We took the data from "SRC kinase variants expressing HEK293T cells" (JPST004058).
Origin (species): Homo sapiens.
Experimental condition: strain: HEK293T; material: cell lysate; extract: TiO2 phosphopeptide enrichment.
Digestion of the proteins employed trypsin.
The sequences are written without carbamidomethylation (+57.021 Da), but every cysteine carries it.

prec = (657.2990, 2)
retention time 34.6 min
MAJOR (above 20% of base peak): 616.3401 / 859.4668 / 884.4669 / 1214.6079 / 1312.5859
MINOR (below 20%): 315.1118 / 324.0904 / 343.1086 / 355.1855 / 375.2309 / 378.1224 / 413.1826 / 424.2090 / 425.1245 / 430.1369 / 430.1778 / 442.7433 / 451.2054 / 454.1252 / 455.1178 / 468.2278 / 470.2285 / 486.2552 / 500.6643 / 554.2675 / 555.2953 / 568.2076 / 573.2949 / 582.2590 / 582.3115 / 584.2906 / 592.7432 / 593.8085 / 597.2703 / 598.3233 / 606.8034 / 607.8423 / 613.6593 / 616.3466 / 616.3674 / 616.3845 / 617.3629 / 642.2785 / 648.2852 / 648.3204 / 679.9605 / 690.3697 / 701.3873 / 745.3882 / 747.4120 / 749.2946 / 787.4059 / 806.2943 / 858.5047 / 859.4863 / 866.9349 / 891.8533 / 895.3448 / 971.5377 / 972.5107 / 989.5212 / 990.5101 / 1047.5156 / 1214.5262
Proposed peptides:
1. VY(+79.97)SPPEWISR, probability 0.90
Modifications: phosphorylation on Y2 | Molecular formula: C58H85N14O19P | Theoretical neutral mass: 1312.5853 Da | Error: -1.4 ppm | Matched intensity: 13% | Bond coverage: 6 of 9 | Protein match: Serine/threonine-protein kinase pim-2 (PIM2, Q9P1W9) | Position in protein: 202-211 | Taxon: Homo sapiens | Precursor neutral mass: 1312.583 Da
Explained peaks:
315.1118 → a2
343.1086 → b2
375.2309 → y3
430.1369 → b3
442.7433 → y7++
486.2552 → y8++
648.2852 → parent-H2O++
690.3697 → y5
787.4059 → y6
884.4669 → y7
1214.5262 → y9